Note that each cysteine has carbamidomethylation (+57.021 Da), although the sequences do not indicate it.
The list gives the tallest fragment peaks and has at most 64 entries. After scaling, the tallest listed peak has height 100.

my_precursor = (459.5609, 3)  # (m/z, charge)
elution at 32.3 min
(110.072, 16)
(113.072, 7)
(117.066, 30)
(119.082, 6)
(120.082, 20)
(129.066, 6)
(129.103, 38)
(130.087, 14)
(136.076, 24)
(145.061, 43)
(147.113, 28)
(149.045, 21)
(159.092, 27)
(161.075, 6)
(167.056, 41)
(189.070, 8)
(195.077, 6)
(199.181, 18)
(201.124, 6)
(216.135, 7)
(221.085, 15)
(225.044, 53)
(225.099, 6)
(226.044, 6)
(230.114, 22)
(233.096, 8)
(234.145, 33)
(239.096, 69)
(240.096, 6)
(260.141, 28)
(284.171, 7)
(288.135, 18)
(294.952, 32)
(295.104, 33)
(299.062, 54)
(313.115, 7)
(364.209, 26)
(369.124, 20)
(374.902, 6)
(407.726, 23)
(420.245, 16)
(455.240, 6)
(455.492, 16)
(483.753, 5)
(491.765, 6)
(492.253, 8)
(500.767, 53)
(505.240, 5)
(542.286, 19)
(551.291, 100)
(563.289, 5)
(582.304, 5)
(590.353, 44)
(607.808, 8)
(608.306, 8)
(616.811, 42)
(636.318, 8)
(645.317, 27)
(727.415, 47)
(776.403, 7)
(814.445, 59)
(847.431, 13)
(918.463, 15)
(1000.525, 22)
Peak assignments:
| m/z | ion |
|---|---|
| 147.113 | y1 |
| 234.145 | y2 |
| 420.245 | y4 |
| 590.353 | y6 |
| 727.415 | y7 |
| 364.209 | y7^2+ |
| 814.445 | y8 |
| 407.726 | y8^2+ |
| 1000.525 | y9 |
| 500.767 | y9^2+ |
| 551.291 | y10^2+ |
| 616.811 | y11^2+ |
| 645.317 | y12^2+ |
| 145.061 | b2 |
| 129.103 | y1-18 |
| 130.087 | y1-17 |
| 216.135 | y2-18 |
| 491.765 | y9-18^2+ |
| 492.253 | y9-17^2+ |
| 542.286 | y10-18^2+ |
| 607.808 | y11-18^2+ |
| 636.318 | y12-18^2+ |
| 117.066 | a2 |
| 161.075 | GM-28 internal |
| 189.070 | GM internal |
| 201.124 | LS internal |
| 225.099 | SH internal |
| 233.096 | MT internal |
| 260.141 | TW-28 internal |
| 288.135 | TW internal |
| 110.072 | Imm-H |
| 159.092 | Imm-W |
| 608.306 | y11-18^2+ isotope |
Call: SGMTWSHGLSVSK, very high, 99%
Molecular formula: C59H93N17O19S; Calculated mass: 1375.6554 Da; Source protein: Serpin B4 (SERPINB4, P48594); Neutral mass: 1375.661 Da; Order not fixed by the main ion series: G8-L9, S10-V11

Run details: This sample is of Homo sapiens origin. The technique used to fragment the peptides was HCD.